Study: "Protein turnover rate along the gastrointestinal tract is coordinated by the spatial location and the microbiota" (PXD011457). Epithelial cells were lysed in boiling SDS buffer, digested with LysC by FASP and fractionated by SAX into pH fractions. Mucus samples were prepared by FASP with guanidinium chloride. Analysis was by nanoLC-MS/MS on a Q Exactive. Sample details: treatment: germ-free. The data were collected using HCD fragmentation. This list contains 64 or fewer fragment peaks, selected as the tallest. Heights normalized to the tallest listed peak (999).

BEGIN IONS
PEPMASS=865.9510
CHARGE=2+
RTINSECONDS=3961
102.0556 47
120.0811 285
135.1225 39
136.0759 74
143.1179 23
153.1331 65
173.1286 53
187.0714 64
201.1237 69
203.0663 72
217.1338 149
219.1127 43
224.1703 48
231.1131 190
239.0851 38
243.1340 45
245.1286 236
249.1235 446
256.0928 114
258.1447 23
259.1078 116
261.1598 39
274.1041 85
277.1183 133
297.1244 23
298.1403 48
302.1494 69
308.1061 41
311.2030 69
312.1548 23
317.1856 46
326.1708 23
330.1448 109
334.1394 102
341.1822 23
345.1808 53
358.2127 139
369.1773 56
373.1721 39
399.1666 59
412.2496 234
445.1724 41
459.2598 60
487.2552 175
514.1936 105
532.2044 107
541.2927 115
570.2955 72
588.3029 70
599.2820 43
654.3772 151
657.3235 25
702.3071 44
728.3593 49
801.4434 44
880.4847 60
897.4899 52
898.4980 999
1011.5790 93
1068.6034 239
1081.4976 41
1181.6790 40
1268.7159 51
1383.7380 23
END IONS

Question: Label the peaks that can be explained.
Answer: 153.1331 -> y1 +K(+6.02), 224.1703 -> y2 +A, 311.2030 -> y3 +S, 412.2496 -> y4 +T, 541.2927 -> y5 +E, 654.3772 -> y6 +L, 801.4434 -> y7 +F, 898.4980 -> y8 +P, 1011.5790 -> y9 +I, 1068.6034 -> y10 +G, 1181.6790 -> y11 +L, 1268.7159 -> y12 +S, 1383.7380 -> y13 +D, 277.1183 -> b2 +EF, 135.1225 -> y1-H2O, 880.4847 -> y8-H2O, 259.1078 -> b2-H2O, 330.1448 -> b3-H2O, 445.1724 -> b4-H2O, 532.2044 -> b5-H2O, 702.3071 -> b7-H2O, 102.0556 -> a1, 249.1235 -> a2, 173.1286 -> internal SL-CO, 187.0714 -> internal AD, 201.1237 -> internal SL, 203.0663 -> internal DS, 217.1338 -> internal PF-CO, 219.1127 -> internal FA, 243.1340 -> internal LE, 245.1286 -> internal PF, 256.0928 -> internal ADS-H2O, 258.1447 -> internal SLG, 261.1598 -> internal FL, 274.1041 -> internal ADS, 334.1394 -> internal FAD, 358.2127 -> internal IPF, 373.1721 -> internal DSLG, 487.2552 -> internal PFLE, 588.3029 -> internal PFLET, 120.0811 -> immonium F

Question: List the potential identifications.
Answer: {"EFADSLGIPFLETSAK(+6.02)": 0.99}